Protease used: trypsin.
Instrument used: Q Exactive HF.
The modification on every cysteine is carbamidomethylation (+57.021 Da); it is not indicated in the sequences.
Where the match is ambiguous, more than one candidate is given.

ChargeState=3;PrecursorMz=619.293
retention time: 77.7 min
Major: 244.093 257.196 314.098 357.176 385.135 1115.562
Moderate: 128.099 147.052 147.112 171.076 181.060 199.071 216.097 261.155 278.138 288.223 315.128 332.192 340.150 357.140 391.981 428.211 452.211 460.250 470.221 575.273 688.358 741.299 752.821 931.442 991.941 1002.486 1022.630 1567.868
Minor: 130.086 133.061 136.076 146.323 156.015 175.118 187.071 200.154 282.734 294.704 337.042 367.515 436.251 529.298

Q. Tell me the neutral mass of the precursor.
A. From (m/z − 1.00728) × 3 we get 1854.857 Da.

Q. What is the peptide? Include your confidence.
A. {"[-17.0265]-QSDAINELADQLDQANK": "99%"}

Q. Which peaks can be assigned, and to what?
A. y1 +K 147.112, y2 +N 261.155, y3 +A 332.192, y4 +Q 460.250, y5 +D 575.273, y6 +L 688.358, y8 +DQ 931.442, y9 +A 1002.486, y10 +L 1115.562, b2 +[-17.0265]-QS 199.071, b3 +D 314.098, b4 +A 385.135, b7 +INE 741.299, y1-NH3 130.086, b2-H2O 181.060, a2 171.076, a4 357.140, int. DA 187.071, int. NE-CO 216.097, int. NE 244.093, int. ADQ 315.128, int. INE 357.176, int. AINE 428.211

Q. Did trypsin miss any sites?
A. Missed cleavages: none.

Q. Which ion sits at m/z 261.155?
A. m/z 261.155 represents y2, namely the last 2 residues (NK), charge 1+.

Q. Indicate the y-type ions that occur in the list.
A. y1, y2, y3, y4, y5, y6, y8, y9 and y10.

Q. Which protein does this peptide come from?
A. Paramyosin (A0A3Q0KIP4), residues 1182 to 1198; it is shared, with other genes numbering 3.